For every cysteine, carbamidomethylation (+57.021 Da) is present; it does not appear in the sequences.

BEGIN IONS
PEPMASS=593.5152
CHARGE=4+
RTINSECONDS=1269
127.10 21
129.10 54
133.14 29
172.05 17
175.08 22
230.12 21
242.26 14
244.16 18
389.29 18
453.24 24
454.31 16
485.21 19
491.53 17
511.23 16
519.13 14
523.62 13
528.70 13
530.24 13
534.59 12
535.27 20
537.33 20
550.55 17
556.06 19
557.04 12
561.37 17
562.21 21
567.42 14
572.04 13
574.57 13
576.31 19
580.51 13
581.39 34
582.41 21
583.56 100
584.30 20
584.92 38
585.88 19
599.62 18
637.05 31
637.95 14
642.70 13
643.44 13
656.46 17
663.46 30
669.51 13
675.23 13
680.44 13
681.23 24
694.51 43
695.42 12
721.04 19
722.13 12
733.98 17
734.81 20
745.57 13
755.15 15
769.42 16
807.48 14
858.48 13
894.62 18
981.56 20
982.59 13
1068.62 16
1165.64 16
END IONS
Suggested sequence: GNCNENNKDCPSSSIIKYDR (prob. 0.99)
Backbone bonds with an ion: 12 of 19
Measured neutral mass: 2370.032 Da
Annotation: b2 at 172.05 | y1 at 175.08 | y3 at 453.24 | y8++ at 491.53 | y4 at 581.39 | y10++ at 583.56 | y11++ at 663.46 | y5 at 694.51 | y5 isotope at 695.42 | y12++ at 721.04 | y6 at 807.48 | y7 at 894.62 | y8 at 981.56 | y8 isotope at 982.59 | y9 at 1068.62 | y10 at 1165.64

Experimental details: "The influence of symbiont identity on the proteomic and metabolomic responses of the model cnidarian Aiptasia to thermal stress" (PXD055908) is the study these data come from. Source species: Exaiptasia diaphana. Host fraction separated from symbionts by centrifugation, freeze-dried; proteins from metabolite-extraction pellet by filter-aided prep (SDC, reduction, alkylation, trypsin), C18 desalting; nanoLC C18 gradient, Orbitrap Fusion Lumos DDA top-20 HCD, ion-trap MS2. Recorded for this sample: material: host tissue fraction (symbionts removed). Cleaved with trypsin. Which instrument and fragmentation? Orbitrap Fusion Lumos and HCD. Low-resolution MS/MS; allow 0.5 m/z on fragment masses.